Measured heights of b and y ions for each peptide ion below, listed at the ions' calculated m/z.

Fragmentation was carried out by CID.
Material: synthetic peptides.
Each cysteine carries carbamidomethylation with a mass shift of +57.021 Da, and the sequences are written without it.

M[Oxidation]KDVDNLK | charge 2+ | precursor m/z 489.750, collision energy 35
147.113 / 22 = y1, 245.137 / 3 = y4++,
260.197 / 14 = y2, 276.138 / 11 = b2,
294.671 / 4 = y5++, 303.134 / 2 = b5++,
352.185 / 3 = y6++, 360.155 / 8 = b6++,
374.240 / 93 = y3, 391.165 / 3 = b3,
416.232 / 3 = y7++, 416.697 / 7 = b7++,
489.267 / 1 = y4, 490.233 / 3 = b4,
588.335 / 11 = y5, 605.260 / 100 = b5,
703.362 / 12 = y6, 719.303 / 22 = b6,
831.457 / 40 = y7, 832.387 / 33 = b7

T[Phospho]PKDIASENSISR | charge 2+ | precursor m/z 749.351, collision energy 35
375.235 / 1 = y3, 462.267 / 2 = y4,
522.196 / 1 = b4, 576.310 / 3 = y5,
610.318 / 27 = y11++, 618.779 / 2 = b11++,
635.280 / 2 = b5, 658.844 / 100 = y12++,
705.353 / 3 = y6, 706.317 / 2 = b6,
792.385 / 3 = y7, 793.349 / 2 = b7,
863.422 / 7 = y8, 922.392 / 1 = b8,
976.506 / 5 = y9, 1091.533 / 15 = y10

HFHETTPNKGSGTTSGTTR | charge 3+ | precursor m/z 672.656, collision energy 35
285.135 / 28 = b2, 422.194 / 2 = b3,
434.236 / 2 = y4, 482.717 / 1 = b8++,
521.268 / 3 = y5, 526.770 / 7 = y11++,
546.765 / 9 = b9++, 551.236 / 7 = b4,
575.275 / 7 = b10++, 583.792 / 3 = y12++,
618.791 / 7 = b11++, 622.315 / 7 = y6,
632.318 / 20 = y13++, 647.302 / 6 = b12++,
652.284 / 7 = b5, 682.842 / 1 = y14++,
697.826 / 3 = b13++, 723.363 / 2 = y7,
733.366 / 14 = y15++, 748.350 / 2 = b14++,
753.331 / 7 = b6, 780.385 / 9 = y8,
791.866 / 1 = b15++, 797.887 / 24 = y16++,
866.416 / 100 = y17++, 867.417 / 28 = y9,
870.900 / 1 = b17++, 924.438 / 26 = y10,
939.951 / 16 = y18++, 964.427 / 4 = b8,
1052.533 / 2 = y11, 1263.629 / 2 = y13,
1465.724 / 1 = y15

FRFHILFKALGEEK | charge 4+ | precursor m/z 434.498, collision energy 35
147.113 / 8 = y1, 196.773 / 2 = b4+++,
226.126 / 2 = b3++, 231.613 / 3 = y4++,
234.468 / 2 = b5+++, 258.817 / 8 = y7+++,
272.162 / 2 = b6+++, 276.155 / 34 = y2,
288.155 / 10 = y5++, 294.656 / 37 = b4++,
304.177 / 3 = b2, 307.840 / 1 = y8+++,
321.185 / 5 = b7+++, 323.674 / 6 = y6++,
345.534 / 6 = y9+++, 351.198 / 57 = b5++,
363.883 / 7 = b8+++, 383.229 / 28 = y10+++,
387.721 / 51 = y7++, 405.198 / 7 = y3,
407.740 / 41 = b6++, 425.257 / 29 = b10+++,
428.915 / 2 = y11+++, 444.264 / 3 = b11+++,
461.256 / 41 = y8++, 462.219 / 90 = y4,
477.938 / 11 = y12+++, 481.274 / 43 = b7++,
487.278 / 70 = b12+++, 517.798 / 80 = y9++,
530.293 / 25 = b13+++, 545.321 / 36 = b8++,
574.340 / 47 = y10++, 575.304 / 38 = y5,
580.840 / 24 = b9++, 588.304 / 100 = b4,
637.382 / 6 = b10++, 642.869 / 2 = y11++,
646.341 / 38 = y6, 665.893 / 5 = b11++,
701.388 / 15 = b5, 716.403 / 1 = y12++,
730.414 / 13 = b12++, 774.436 / 10 = y7,
794.935 / 1 = b13++, 814.472 / 8 = b6,
921.504 / 3 = y8, 961.541 / 9 = b7